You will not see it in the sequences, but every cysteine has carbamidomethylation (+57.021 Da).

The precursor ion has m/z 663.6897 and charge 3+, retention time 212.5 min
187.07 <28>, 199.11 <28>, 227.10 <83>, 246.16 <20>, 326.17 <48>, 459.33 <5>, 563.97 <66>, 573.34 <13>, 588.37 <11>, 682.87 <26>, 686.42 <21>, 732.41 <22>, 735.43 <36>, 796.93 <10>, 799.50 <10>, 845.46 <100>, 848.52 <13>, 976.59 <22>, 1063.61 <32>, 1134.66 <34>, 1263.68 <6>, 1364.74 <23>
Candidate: ADLPEVTEASGALFEALKK 99%
Modifications: none
Formula: C89H145N21O30
Bonds covered: 13 of 18
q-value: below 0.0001
From protein: Arginine biosynthesis bifunctional protein ArgJ (argJ, P59612)
Location: 240-258
Species: Pseudomonas putida
Stretches of unproven order: A1-D2, G11-A12, A16-K19
Ion assignments: {"187.07": "b2", "199.11": "PE-CO internal", "227.10": "PE internal", "326.17": "DLP internal", "459.33": "y4", "563.97": "y16+++", "588.37": "y5", "682.87": "y13++", "732.41": "y14++", "735.43": "y6", "796.93": "y15++", "845.46": "y16++", "848.52": "y7", "976.59": "y9", "1063.61": "y10", "1134.66": "y11", "1263.68": "y12", "1364.74": "y13"}

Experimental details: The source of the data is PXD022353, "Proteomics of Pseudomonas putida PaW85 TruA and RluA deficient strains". Organism(s): Pseudomonas putida KT2440. enzyme=trypsin. Instrument used: LTQ Orbitrap XL.